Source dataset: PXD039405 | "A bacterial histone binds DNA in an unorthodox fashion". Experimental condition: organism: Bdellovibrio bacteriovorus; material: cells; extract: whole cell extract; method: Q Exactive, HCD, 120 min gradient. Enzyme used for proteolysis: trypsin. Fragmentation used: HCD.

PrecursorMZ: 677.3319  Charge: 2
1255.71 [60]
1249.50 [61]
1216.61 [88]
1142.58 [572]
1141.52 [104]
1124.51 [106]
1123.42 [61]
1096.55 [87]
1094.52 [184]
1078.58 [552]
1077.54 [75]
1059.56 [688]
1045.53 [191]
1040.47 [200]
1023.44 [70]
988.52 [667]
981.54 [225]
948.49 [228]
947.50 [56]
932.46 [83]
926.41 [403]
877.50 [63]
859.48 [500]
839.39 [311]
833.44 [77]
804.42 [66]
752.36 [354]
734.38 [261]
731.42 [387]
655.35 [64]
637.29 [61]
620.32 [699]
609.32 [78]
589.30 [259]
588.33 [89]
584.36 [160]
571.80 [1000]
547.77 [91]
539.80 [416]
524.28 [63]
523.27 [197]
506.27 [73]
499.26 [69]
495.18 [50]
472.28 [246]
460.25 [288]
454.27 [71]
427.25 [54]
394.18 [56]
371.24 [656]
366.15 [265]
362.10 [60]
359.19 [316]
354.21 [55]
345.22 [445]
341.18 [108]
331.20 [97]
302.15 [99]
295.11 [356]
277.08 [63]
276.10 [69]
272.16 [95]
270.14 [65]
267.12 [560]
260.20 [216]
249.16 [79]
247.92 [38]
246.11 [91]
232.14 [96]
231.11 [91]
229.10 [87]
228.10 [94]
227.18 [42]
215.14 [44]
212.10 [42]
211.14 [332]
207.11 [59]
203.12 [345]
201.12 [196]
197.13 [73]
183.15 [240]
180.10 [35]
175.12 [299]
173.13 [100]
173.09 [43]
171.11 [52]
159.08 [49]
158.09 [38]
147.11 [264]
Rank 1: M[Oxidation]FAEQFNVPVR [very high, 99%]
Mass error: -4.0 ppm; Intensity explained: 28%; Bond coverage: 7 of 10; Protein match: AMP nucleosidase (B9G79_12580, A0A1Z3NA88); Protein positions: 38-48; Protein's organism: Bdellovibrio bacteriovorus; Neutral mass: 1352.649 Da
Assigned peaks: 158.09 y1-NH3, 175.12 y1, 231.11 b2-CH4SO, 267.12 a2, 295.11 b2, 302.15 b3-CH4SO, 354.21 y3-NH3, 366.15 b3, 371.24 y3, 584.36 y5, 731.42 y6, 859.48 y7, 988.52 y8, 1059.56 y9
Further peaks fit a co-eluting peptide: ISSALIGSC[Carbamidomethyl]TNSSYEDIGR, charge 3, m/z 677.32; its peaks: 201.12 b2, 232.14 y2, 345.22 y3, 359.19 b4, 460.25 y4, 472.28 b5, 752.36 y6, 839.39 y7, 926.41 y8, 1040.47 y9, 1141.52 y10